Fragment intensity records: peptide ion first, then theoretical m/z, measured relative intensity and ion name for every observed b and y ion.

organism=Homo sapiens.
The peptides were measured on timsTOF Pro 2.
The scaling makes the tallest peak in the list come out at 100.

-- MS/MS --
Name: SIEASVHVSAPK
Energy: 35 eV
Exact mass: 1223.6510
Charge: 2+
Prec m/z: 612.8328
"Product m/z","I %","ion"
"330.166","29","b3"
"401.203","41","b4"
"402.235","27","y4"
"501.303","16","y5"
"638.362","80","y6"
"737.430","63","y7"
"823.431","35","b8"
"895.500","100","y9"
"981.500","35","b10"
"1024.542","63","y10"

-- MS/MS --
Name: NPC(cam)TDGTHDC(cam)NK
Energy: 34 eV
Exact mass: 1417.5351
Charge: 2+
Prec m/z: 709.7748
"Product m/z","I %","ion"
"372.134","30","b3"
"421.186","45","y3"
"473.181","42","b4"
"536.213","55","y4"
"588.208","100","b5"
"673.272","74","y5"
"746.277","11","b7"
"774.320","10","y6"
"831.341","22","y7"
"946.368","33","y8"
"998.363","10","b9"
"1047.416","68","y9"
"1158.394","27","b10"
"1207.447","38","y10"
"1272.437","28","b11"

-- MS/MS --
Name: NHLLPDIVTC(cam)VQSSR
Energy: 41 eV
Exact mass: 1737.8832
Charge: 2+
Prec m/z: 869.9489
"Product m/z","I %","ion"
"252.109","34","b2"
"349.183","51","y3"
"365.193","100","b3"
"477.242","23","y4"
"478.277","74","b4"
"690.357","24","b6"
"736.341","5","y6"
"803.441","14","b7"
"837.388","34","y7"
"902.509","6","b8"
"936.457","27","y8"
"1049.541","5","y9"
"1261.620","56","y11"
"1262.656","25","b11"
"1374.705","27","y12"
"1487.789","17","y13"

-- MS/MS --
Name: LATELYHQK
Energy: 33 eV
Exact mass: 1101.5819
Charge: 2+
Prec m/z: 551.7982
"Product m/z","I %","ion"
"286.176","73","b3"
"412.230","45","y3"
"415.219","37","b4"
"575.294","90","y4"
"688.378","100","y5"
"691.366","32","b6"
"817.420","11","y6"
"828.425","41","b7"
"918.468","12","y7"
"989.505","32","y8"

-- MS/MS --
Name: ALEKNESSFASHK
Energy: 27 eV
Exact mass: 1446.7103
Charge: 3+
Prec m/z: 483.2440
"Product m/z","I %","ion"
"371.204","66","y3"
"442.241","66","y4"
"539.264","45","b10++"
"556.309","46","b5"
"589.309","79","y5"
"676.341","82","y6"
"763.373","91","y7"
"772.384","59","b7"
"1006.459","100","y9"
"1263.596","55","y11"

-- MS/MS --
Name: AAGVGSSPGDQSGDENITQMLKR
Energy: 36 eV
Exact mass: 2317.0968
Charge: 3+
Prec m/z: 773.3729
"Product m/z","I %","ion"
"200.103","33","b3"
"416.298","20","y3"
"547.338","36","y4"
"566.811","22","y9++"
"675.397","9","y5"
"760.380","70","y13++"
"776.445","33","y6"
"799.358","30","b10"
"846.404","51","y15++"
"894.931","29","y16++"
"938.447","53","y17++"
"981.963","51","y18++"
"1010.474","100","y19++"
"1088.519","9","y21++"
"1132.614","20","y9"
"1247.641","8","y10"
"1391.695","22","y12"
"1429.583","18","b16"

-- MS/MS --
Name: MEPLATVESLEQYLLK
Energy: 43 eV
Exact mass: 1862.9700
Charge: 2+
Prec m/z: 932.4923
"Product m/z","I %","ion"
"261.090","61","b2"
"471.227","59","b4"
"542.264","86","b5"
"643.312","32","b6"
"664.403","20","y5"
"742.380","39","b7"
"793.445","100","y6"
"906.529","46","y7"
"993.562","62","y8"
"1122.604","98","y9"
"1221.672","20","y10"
"1322.720","68","y11"
"1393.757","18","y12"

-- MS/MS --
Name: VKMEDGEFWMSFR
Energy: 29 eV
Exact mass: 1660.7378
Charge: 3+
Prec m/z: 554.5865
"Product m/z","I %","ion"
"322.187","20","y2"
"409.219","29","y3"
"488.254","26","b4"
"540.260","100","y4"
"603.281","40","b5"
"726.339","42","y5"
"789.345","43","b7"
"873.408","26","y6"
"936.413","42","b8"
"1059.472","20","y8"
"1122.492","9","b9"
"1303.541","32","y10"

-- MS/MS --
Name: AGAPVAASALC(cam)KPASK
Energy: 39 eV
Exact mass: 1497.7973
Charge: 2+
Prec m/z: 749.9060
"Product m/z","I %","ion"
"396.224","67","b5"
"402.235","30","y4"
"467.261","30","b6"
"538.298","36","b7"
"696.367","30","b9"
"874.482","66","y8"
"961.514","46","y9"
"1032.551","100","y10"

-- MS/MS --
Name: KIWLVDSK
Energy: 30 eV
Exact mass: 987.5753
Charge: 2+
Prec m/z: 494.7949
"Product m/z","I %","ion"
"234.145","100","y2"
"349.172","35","y3"
"428.266","10","b3"
"448.240","68","y4"
"541.350","10","b4"
"561.324","34","y5"
"747.404","41","y6"
"755.445","21","b6"
"860.488","26","y7"

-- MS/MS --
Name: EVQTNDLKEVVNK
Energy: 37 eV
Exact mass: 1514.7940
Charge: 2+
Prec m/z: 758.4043
"Product m/z","I %","ion"
"261.156","46","y2"
"357.177","69","b3"
"360.224","40","y3"
"458.225","22","b4"
"459.293","100","y4"
"572.267","11","b5"
"588.335","23","y5"
"687.294","47","b6"
"716.430","63","y6"
"829.514","60","y7"
"928.473","12","b8"
"944.541","39","y8"
"1057.516","39","b9"
"1058.584","50","y9"
"1156.584","49","b10"
"1159.632","24","y10"
"1255.653","72","b11"
"1287.690","25","y11"
"1369.696","23","b12"

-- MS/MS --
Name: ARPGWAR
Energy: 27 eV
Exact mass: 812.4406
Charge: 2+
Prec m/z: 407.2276
"Product m/z","I %","ion"
"246.156","8","y2"
"325.198","26","b3"
"382.220","3","b4"
"432.235","25","y3"
"489.257","41","y4"
"568.299","35","b5"
"586.310","100","y5"
"639.336","7","b6"

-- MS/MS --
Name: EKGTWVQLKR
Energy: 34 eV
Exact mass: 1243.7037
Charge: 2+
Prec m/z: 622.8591
"Product m/z","I %","ion"
"315.166","18","b3"
"416.298","7","y3"
"544.357","45","y4"
"602.293","13","b5"
"643.425","100","y5"
"829.504","25","y6"
"930.552","36","y7"
"942.504","23","b8"
"987.573","75","y8"
"1070.599","16","b9"

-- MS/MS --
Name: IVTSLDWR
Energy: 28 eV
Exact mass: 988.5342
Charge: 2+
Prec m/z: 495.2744
"Product m/z","I %","ion"
"213.160","73","b2"
"361.198","100","y2"
"476.225","9","y3"
"589.309","8","y4"
"629.350","28","b6"
"676.341","9","y5"
"777.389","30","y6"
"876.457","45","y7"